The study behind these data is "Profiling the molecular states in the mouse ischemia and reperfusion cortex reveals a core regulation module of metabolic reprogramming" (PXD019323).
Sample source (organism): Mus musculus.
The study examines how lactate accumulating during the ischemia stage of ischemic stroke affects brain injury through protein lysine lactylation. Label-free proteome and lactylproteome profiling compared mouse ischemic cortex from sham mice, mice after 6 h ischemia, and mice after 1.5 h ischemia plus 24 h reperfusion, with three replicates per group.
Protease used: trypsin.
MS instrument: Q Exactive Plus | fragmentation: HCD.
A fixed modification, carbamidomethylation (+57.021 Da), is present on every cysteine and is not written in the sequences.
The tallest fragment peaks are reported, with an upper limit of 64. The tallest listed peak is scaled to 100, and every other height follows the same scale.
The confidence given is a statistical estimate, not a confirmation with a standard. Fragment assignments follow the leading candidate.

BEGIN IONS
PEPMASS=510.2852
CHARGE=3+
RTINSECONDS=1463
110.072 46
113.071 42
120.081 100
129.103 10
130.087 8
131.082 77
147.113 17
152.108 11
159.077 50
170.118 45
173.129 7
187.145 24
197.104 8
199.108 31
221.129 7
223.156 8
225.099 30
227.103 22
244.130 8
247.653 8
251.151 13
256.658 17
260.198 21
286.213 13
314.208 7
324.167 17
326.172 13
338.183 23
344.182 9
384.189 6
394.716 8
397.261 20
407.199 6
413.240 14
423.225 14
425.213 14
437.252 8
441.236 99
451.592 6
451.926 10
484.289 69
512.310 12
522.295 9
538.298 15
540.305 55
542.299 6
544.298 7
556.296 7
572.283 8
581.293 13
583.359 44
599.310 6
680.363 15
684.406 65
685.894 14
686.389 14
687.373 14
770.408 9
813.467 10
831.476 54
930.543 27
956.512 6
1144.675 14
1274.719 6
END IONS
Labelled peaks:
147.11 y(1)
260.20 y(2)
397.26 y(3)
484.29 y(4)
583.36 y(5)
684.41 y(6)
831.48 y(7)
930.54 y(8)
1144.68 y(9)
685.89 y(11) 2+
159.08 b(2)
599.31 b(5)
423.23 b(7) 2+
129.10 y(1)-H2O
130.09 y(1)-NH3
813.47 y(7)-H2O
581.29 b(5)-H2O
680.36 b(6)-H2O
131.08 a(2)
197.10 int. SH-CO
199.11 int. TP
223.16 int. HI-CO
225.10 int. SH
227.10 int. PE
251.15 int. HI
286.21 int. K(+86.04)V-CO
314.21 int. K(+86.04)V
324.17 int. VSH
326.17 int. EK(+86.04)-H2O
338.18 int. SHI
344.18 int. EK(+86.04)
425.21 int. TVSH
437.25 int. VSHI
441.24 int. PEK(+86.04)
540.31 int. PEK(+86.04)V
687.37 int. PEK(+86.04)VF
110.07 immonium H
120.08 immonium F
686.39 y(11) 2+ iso1
Candidate sequences: {"GTPEK(+86.04)VFTVSHIK": "90%"}
Formula: C70H113N17O21
Calculated monoisotopic mass: 1527.8297 Da
Precursor mass error: +2.7 ppm
Cleavages seen: 10 of 12
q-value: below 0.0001
Protein's organism: Mus musculus
Measured neutral mass: 1527.834 Da
Stretches of unproven order: G1-T2, P3-E4